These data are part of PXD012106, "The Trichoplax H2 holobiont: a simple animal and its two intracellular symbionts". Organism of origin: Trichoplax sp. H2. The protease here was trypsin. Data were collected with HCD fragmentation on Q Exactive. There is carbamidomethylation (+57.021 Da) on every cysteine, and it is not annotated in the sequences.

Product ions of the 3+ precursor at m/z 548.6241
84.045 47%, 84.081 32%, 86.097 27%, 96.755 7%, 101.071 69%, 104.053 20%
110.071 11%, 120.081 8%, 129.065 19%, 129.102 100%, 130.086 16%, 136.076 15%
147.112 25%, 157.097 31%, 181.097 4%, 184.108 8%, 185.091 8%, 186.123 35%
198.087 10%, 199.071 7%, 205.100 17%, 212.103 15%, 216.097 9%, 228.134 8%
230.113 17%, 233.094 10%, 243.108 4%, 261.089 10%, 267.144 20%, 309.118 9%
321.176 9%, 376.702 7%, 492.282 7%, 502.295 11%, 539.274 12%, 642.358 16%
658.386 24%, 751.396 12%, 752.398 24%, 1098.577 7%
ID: GATMGKPTNQGVNQLK
Confidence: probable, 90%
Modifications: none
Elemental formula: C68H118N22O23S
Calculated mass: 1642.8461 Da
Residues whose order the peaks leave open: G1-A2, G5-K6, P7-Q10, G11-V12, N13-L15
Peak identities: 147.112 is y1 | 502.295 is y4 | 658.386 is y6 | 1098.577 is y10 | 642.358 is y12 2+ | 129.065 is b2 | 230.113 is b3 | 129.102 is y1-H2O | 130.086 is y1-NH3 | 212.103 is b3-H2O | 101.071 is a2 | 84.045 is Imm-Q-NH3 | 84.081 is Imm-K-NH3 | 86.097 is Imm-L/I | 104.053 is Imm-M